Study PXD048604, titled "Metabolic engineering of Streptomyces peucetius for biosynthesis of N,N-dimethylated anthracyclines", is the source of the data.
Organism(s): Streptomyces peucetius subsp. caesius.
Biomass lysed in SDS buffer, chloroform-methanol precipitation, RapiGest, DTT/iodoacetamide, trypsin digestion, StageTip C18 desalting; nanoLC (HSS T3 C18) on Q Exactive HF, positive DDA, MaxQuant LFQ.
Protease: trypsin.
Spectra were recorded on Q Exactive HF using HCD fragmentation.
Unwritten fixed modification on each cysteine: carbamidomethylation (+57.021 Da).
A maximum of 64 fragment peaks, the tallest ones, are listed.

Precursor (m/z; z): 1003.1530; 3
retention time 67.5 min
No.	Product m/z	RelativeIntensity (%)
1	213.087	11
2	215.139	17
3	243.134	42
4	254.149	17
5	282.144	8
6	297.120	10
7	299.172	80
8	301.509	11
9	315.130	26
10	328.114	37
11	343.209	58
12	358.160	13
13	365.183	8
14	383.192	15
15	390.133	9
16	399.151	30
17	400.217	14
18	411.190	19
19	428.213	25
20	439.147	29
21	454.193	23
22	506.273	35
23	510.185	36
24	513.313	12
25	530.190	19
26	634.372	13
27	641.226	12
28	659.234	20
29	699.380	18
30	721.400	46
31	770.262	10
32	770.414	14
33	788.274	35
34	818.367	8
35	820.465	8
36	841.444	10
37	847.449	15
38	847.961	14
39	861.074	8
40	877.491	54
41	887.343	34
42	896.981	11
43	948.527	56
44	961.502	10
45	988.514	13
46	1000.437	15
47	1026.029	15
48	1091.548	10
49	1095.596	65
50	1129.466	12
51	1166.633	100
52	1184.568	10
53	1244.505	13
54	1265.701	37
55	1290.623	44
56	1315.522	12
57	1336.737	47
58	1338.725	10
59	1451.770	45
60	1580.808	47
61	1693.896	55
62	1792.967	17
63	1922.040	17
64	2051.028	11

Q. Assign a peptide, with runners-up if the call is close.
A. {"GQIEPDDAMEEVLEDAVAFAGVSKYPAR": "99%"}

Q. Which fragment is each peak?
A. [(213.087, "internal PD"), (215.139, "internal IE-CO"), (243.134, "internal IE"), (282.144, "b3-NH3+"), (299.172, "b3+"), (328.114, "internal PDD"), (343.209, "y3+"), (358.160, "internal EEV"), (390.133, "internal MEE"), (399.151, "internal PDDA"), (400.217, "a4+"), (411.190, "b4-NH3+"), (428.213, "b4+"), (506.273, "y4+"), (530.190, "internal PDDAM"), (634.372, "y5+"), (659.234, "internal PDDAME"), (721.400, "y6+"), (820.465, "y7+"), (847.449, "y16++"), (877.491, "y8+"), (896.981, "y17++"), (948.527, "y9+"), (961.502, "y18++"), (1026.029, "y19++"), (1091.548, "y20++"), (1095.596, "y10+"), (1166.633, "y11+"), (1184.568, "y22++"), (1265.701, "y12+"), (1290.623, "y24++"), (1336.737, "y13+"), (1451.770, "y14+"), (1580.808, "y15+"), (1693.896, "y16+"), (1792.967, "y17+"), (2051.028, "y19+")]

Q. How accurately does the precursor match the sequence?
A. A theoretical m/z of 1003.1500 puts the error at +3.0 ppm.